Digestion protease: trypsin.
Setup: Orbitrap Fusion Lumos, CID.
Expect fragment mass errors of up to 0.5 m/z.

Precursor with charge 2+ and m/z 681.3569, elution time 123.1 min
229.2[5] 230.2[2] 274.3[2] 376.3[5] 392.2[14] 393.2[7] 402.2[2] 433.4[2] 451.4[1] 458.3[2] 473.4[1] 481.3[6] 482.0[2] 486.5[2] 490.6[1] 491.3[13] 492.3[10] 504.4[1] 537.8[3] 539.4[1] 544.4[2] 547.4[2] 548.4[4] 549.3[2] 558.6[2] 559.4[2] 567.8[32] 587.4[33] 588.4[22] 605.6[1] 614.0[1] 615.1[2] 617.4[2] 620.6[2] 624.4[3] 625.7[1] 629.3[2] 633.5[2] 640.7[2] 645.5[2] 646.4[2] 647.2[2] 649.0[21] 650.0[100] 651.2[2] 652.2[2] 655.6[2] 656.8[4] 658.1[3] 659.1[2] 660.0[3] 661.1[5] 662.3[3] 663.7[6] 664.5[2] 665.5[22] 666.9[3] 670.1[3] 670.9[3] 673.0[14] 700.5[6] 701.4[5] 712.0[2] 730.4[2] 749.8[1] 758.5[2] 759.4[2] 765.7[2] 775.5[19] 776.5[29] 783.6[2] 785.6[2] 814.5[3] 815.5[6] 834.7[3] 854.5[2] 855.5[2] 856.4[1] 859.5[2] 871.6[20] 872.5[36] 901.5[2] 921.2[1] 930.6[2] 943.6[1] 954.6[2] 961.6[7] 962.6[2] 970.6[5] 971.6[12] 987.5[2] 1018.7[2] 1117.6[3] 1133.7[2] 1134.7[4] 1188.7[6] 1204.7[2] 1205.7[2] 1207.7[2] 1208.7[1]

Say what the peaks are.
* 376.3 = y1
* 587.4 = y4
* 775.5 = b5
* 855.5 = b6-NH3
* 856.4 = b6-NH3 13C
* 872.5 = b6

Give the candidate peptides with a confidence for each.
1. (+229.16)-DDNSNPGGK(+229.16) (good, 95%)